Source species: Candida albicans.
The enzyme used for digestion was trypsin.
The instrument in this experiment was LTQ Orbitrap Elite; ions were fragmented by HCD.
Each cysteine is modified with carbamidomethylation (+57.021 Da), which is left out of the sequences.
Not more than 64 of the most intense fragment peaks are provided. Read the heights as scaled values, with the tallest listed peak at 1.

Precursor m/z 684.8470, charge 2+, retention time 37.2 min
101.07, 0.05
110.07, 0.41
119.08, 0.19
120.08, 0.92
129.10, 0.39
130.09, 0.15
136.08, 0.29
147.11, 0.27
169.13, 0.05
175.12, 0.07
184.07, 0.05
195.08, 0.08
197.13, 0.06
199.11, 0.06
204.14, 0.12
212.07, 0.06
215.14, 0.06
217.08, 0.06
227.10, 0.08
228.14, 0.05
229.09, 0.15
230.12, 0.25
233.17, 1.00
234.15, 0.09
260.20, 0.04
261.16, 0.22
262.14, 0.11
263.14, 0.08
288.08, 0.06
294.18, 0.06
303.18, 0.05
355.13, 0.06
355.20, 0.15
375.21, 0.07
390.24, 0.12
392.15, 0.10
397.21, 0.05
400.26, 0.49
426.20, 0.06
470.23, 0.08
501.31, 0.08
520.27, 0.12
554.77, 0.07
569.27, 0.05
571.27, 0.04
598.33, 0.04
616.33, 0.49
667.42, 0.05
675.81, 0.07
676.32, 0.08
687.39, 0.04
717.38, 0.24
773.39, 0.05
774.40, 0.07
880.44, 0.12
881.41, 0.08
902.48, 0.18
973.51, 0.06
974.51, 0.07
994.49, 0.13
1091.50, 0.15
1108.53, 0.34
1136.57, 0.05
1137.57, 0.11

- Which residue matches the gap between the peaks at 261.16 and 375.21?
  Observed difference: 114.05. Matching residue: asparagine (N). Residue mass: 114.04.

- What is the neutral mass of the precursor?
  1367.679 Da, calculated as (m/z − 1.00728) × 2.

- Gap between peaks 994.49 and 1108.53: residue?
  Subtraction gives 114.04, which matches the residue mass of asparagine (N) (114.04).

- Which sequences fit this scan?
  FINNYTPEKDK
Match confidence: 99%

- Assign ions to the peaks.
  y1 147.11 | y2 262.14 | y3 390.24 | y5 616.33 | y6 717.38 | y7 880.44 | y8 994.49 | y9 1108.53 | y9++ 554.77 | b2 261.16 | b3 375.21 | y1-H2O 129.10 | y1-NH3 130.09 | y5-H2O 598.33 | y9-NH3 1091.50 | a2 233.17 | int TP 199.11 | int PE 227.10 | int IN 228.14 | int NN 229.09 | int PEK 355.20 | int PEKD 470.23 | imm. F 120.08 | imm. Y 136.08

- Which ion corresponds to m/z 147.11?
  At m/z 147.11: y1, corresponding to the last residue (K), charge 1+.

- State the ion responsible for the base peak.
  That peak, m/z 233.17, is a2: the first 2 residues (FI), charge 1+, minus CO.

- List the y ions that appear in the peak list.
  y1, y2, y3, y5, y6, y7, y8 and y9.